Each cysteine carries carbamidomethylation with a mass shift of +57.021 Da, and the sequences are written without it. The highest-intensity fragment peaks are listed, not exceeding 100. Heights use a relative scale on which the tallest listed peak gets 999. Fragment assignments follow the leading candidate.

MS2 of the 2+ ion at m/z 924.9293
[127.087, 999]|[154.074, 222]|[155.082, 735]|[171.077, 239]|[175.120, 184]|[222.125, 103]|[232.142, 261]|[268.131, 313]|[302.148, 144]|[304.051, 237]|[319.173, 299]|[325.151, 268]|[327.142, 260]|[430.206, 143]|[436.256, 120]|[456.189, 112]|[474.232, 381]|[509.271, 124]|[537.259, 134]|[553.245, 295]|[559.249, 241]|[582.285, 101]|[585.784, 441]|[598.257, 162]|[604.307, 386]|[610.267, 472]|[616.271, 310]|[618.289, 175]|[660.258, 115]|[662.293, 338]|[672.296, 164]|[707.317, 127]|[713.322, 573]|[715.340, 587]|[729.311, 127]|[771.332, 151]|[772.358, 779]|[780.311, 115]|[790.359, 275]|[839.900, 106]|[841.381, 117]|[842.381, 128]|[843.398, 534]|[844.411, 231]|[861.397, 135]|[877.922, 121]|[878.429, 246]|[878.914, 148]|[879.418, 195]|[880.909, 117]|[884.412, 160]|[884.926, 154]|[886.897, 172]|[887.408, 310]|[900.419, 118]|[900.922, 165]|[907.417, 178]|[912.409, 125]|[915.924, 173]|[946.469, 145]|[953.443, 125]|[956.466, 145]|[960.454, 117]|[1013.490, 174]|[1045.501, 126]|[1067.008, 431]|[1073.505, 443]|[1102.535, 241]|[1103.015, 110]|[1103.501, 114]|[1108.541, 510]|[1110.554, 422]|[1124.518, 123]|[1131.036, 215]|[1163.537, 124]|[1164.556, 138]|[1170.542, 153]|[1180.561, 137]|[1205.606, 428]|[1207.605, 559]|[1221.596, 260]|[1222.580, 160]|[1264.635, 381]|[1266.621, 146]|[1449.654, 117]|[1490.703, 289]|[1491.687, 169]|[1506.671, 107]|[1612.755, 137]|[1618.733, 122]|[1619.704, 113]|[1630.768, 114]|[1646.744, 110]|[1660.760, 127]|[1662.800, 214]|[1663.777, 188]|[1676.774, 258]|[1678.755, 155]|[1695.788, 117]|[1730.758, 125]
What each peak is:
175.120  y1
232.142  y2
319.173  y3
618.289  y6
715.340  y7
772.358  y8
843.398  y9
956.466  y10
1013.490  y11
1110.554  y12
1207.605  y13
604.307  y13++
1264.635  y14
155.082  b2
268.131  b3
325.151  b4
302.148  y3-NH3
430.206  y4-H2O
1676.774  y18-H2O
887.408  y19-H2O++
127.087  a2
915.924  precursor-H2O++
436.256  internal PPGLA
Suggested sequence: GPP(ox)GP(ox)M(ox)GPPGLAGPP(ox)GESGR [very low, 30%]; GP(ox)PGP(ox)M(ox)GPPGLAGPP(ox)GESGR [very low, 15%]; GP(ox)P(ox)GPM(ox)GPPGLAGPP(ox)GESGR [very low, 10%]; GP(ox)P(ox)GP(ox)MGPPGLAGPP(ox)GESGR [very low, 10%]; something else [very low, 35%]
The fragments leave the site open.

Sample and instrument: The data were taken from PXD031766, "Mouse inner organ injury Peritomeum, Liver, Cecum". The analysed material came from Mus musculus. Recorded for this sample: strain: C57BL/6J; genotype: wild type; material: peritoneum; site: original labeled patch; treatment: surface matrix labeling with NHS-biotin and distant injury; time: 24 hours post injury; extract: streptavidin pulldown of biotin-labeled matrix. Protein cleavage by trypsin. Precursors were fragmented using HCD; instrument: Q Exactive HF.